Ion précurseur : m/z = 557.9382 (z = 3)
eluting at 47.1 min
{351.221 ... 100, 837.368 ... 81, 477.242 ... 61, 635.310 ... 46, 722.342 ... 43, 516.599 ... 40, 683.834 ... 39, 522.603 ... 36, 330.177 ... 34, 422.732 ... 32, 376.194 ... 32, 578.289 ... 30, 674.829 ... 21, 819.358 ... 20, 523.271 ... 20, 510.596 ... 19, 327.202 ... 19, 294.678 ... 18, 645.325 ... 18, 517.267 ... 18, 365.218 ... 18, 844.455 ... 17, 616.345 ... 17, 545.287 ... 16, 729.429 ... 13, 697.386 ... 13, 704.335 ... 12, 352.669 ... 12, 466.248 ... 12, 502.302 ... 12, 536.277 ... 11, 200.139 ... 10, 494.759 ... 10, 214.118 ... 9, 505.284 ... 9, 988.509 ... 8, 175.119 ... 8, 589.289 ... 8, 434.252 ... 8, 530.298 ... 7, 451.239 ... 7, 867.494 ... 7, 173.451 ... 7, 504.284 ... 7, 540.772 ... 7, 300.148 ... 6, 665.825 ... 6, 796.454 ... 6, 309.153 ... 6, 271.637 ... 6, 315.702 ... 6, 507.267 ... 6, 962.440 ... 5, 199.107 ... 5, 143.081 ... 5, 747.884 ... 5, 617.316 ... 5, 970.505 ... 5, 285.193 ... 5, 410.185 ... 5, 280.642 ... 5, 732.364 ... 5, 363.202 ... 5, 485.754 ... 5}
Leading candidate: [+42.0106]-AKYVM[+15.9949]ALDSGTTSNR (confidence 98%)
Elemental formula: C69H114N20O26S | Calculated monoisotopic mass: 1670.7934 Da | Precursor mass error: -0.4 ppm | Bond coverage: 7 of 14 | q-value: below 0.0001 | Measured neutral mass: 1670.793 Da | Residues whose order the peaks leave open: A1-V4, M5-L7, D8-S9, S13-N14
Fragment ions:
{351.221 ... 100 <?>, 837.368 ... 81 <y8>, 477.242 ... 61 <y4>, 635.310 ... 46 <y6>, 722.342 ... 43 <?>, 516.599 ... 40 <?>, 683.834 ... 39 <?>, 522.603 ... 36 <?>, 330.177 ... 34 <?>, 422.732 ... 32 <?>, 376.194 ... 32 <y3>, 578.289 ... 30 <y5>, 674.829 ... 21 <?>, 819.358 ... 20 <y8-H2O>, 523.271 ... 20 <?>, 510.596 ... 19 <?>, 327.202 ... 19 <?>, 294.678 ... 18 <?>, 645.325 ... 18 <?>, 517.267 ... 18 <?>, 365.218 ... 18 <?>, 844.455 ... 17 <?>, 616.345 ... 17 <?>, 545.287 ... 16 <?>, 729.429 ... 13 <?>, 697.386 ... 13 <?>, 704.335 ... 12 <?>, 352.669 ... 12 <?>, 466.248 ... 12 <?>, 502.302 ... 12 <?>, 536.277 ... 11 <?>, 200.139 ... 10 <?>, 494.759 ... 10 <?>, 214.118 ... 9 <?>, 505.284 ... 9 <?>, 988.509 ... 8 <?>, 175.119 ... 8 <y1>, 589.289 ... 8 <?>, 434.252 ... 8 <?>, 530.298 ... 7 <?>, 451.239 ... 7 <?>, 867.494 ... 7 <?>, 173.451 ... 7 <?>, 504.284 ... 7 <b4>, 540.772 ... 7 <?>, 300.148 ... 6 <?>, 665.825 ... 6 <?>, 796.454 ... 6 <?>, 309.153 ... 6 <y6-H2O++>, 271.637 ... 6 <?>, 315.702 ... 6 <?>, 507.267 ... 6 <?>, 962.440 ... 5 <?>, 199.107 ... 5 <?>, 143.081 ... 5 <?>, 747.884 ... 5 <?>, 617.316 ... 5 <?>, 970.505 ... 5 <?>, 285.193 ... 5 <?>, 410.185 ... 5 <y8-H2O++>, 280.642 ... 5 <y5-H2O++>, 732.364 ... 5 <?>, 363.202 ... 5 <?>, 485.754 ... 5 <?>}

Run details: Sample conditions: material: cell lysate; treatment: vehicle (DMSO); time: 4 h. The proteins were cleaved with trypsin. Instrument for these spectra: Orbitrap Fusion.